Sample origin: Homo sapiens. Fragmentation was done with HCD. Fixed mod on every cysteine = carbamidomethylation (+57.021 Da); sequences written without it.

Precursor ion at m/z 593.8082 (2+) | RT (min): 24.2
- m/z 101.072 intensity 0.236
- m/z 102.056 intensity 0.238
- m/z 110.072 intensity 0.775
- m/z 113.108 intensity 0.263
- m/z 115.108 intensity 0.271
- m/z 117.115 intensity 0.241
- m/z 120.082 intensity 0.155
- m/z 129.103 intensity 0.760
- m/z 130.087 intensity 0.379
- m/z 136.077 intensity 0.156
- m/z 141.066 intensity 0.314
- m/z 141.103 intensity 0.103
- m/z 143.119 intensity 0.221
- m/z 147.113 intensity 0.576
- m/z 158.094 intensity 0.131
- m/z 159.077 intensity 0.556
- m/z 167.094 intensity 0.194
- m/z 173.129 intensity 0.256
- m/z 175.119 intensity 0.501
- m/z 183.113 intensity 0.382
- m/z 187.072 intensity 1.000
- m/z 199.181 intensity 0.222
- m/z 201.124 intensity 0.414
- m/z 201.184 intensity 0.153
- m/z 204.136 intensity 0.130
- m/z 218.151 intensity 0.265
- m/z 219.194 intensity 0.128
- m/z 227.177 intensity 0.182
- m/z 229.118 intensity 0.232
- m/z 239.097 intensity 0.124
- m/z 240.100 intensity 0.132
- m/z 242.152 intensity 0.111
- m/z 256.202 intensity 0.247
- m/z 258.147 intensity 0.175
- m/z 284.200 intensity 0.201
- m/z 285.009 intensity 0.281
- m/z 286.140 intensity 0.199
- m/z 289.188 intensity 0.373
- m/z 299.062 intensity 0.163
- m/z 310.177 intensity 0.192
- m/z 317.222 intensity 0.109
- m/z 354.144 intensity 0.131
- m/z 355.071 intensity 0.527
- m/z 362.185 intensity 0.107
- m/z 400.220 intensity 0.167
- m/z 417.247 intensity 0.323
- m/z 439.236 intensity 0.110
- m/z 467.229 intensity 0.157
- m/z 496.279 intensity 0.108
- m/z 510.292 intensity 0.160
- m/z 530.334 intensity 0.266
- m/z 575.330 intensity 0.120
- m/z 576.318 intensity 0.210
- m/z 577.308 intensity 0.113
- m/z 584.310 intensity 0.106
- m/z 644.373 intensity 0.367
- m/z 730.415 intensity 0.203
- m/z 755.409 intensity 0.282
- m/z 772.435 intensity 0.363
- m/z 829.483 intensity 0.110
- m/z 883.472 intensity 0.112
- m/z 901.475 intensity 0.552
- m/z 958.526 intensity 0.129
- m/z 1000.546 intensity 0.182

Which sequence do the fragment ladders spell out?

The precursor, m/z 593.8082 with charge state 2+, has neutral mass 1185.602 Da.

In the y series, reading runs from the C-terminus and begins at water plus a proton (19.018):
y1 147.113: +128.095 = K
y2 218.151: +71.038 = A
y3 289.188: +71.037 = A
y4 417.247: +128.059 = Q
y5 530.334: +113.087 = L/I
y6 644.373: +114.039 = N
y7 772.435: +128.062 = Q
y8 901.475: +129.040 = E
y9 1000.546: +99.071 = V
The whole peptide (MH+) lies 186.06 above the last y ion, matching perhaps W, or A + D, or E + G (order unknown)

b-ion series, N-terminus onward, starting at 1.007 (a proton):
b(n) 187.072: +186.065 = perhaps W, or A + D, or E + G (order unknown)
b(n) 286.140: +99.068 = V

Sequence with mass gaps: {186.065}VEQNLQAAK. Leu and Ile weigh the same, so both are written L.

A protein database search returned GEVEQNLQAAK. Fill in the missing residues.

GE accounts for the 186.065 gap (calc. 186.064).
The whole peptide comes to 1185.599 Da, against 1185.602 measured.

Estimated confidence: 99%
Explained peaks: imm(Q) 101.072, imm(E) 102.056, y1-H2O 129.103, y1-NH3 130.087, y1 147.113, a2 159.077, b2 187.072, y2-NH3 201.124, y2 218.151, a3 258.147, b3 286.140, y3 289.188, y4-NH3 400.220, y4 417.247, y5 530.334, y6 644.373, y7-NH3 755.409, y7 772.435, y8-H2O 883.472, y8 901.475, y9 1000.546